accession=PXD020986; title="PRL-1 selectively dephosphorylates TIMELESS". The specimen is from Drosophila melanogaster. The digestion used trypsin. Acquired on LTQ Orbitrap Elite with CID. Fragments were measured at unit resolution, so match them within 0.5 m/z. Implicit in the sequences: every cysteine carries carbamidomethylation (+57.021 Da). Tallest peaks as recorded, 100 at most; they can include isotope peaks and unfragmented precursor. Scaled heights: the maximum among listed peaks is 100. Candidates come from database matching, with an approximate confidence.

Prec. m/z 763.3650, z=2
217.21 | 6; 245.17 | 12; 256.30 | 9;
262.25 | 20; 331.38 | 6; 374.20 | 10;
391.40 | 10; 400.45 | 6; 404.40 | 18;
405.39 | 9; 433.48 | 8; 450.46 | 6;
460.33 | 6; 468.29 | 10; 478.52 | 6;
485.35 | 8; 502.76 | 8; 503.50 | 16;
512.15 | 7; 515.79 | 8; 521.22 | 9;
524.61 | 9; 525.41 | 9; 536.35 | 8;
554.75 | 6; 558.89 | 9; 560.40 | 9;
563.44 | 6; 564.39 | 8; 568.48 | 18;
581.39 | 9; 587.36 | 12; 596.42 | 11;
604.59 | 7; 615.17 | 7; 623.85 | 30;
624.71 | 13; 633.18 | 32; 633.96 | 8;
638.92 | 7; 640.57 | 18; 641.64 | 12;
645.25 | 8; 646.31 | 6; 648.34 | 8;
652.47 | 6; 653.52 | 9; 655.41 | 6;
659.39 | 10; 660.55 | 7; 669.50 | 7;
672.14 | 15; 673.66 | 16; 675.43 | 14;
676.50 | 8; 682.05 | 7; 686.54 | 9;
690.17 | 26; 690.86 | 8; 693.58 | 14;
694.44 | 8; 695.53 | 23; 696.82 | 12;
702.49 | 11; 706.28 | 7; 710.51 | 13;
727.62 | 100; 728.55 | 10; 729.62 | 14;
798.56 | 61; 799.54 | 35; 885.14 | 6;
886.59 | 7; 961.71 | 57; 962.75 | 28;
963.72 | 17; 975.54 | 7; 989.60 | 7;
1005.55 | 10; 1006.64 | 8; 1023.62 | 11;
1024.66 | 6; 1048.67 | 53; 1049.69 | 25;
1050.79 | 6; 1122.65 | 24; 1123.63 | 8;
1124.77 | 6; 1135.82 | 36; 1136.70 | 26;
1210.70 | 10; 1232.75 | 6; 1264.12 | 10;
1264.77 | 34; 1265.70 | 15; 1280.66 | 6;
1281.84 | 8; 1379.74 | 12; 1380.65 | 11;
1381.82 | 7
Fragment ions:
404.40,y4
503.50,y5
640.57,y6
727.62,y7
798.56,y8
961.71,y9
1048.67,y10
1135.82,y11
568.48,y11++
1264.77,y12
633.18,y12++
690.17,y13++
262.25,b2
391.40,b3
886.59,b8
1023.62,b9
1122.65,b10
1280.66,b12
1379.74,b13
245.17,b2-NH3
374.20,b3-NH3
460.33,b4-H2O
1005.55,b9-H2O
450.46,a4
710.51,b6-H2O or y7-NH3
962.75,y9 iso1
1024.66,b9 iso1
1049.69,y10 iso1
1123.63,b10 iso1
1136.70,y11 iso1
1265.70,y12 iso1
1380.65,b13 iso1
Interpretation: FNESSYASHVSAVK, probability 99%
Formula: C67H100N18O23 | Monoisotopic mass: 1524.7209 Da | Intensity explained: 53% | Source protein: Protein timeless (tim, P49021) | Taxon: Drosophila melanogaster | Measured neutral mass: 1524.715 Da | Order not fixed by the main ion series: S11-A12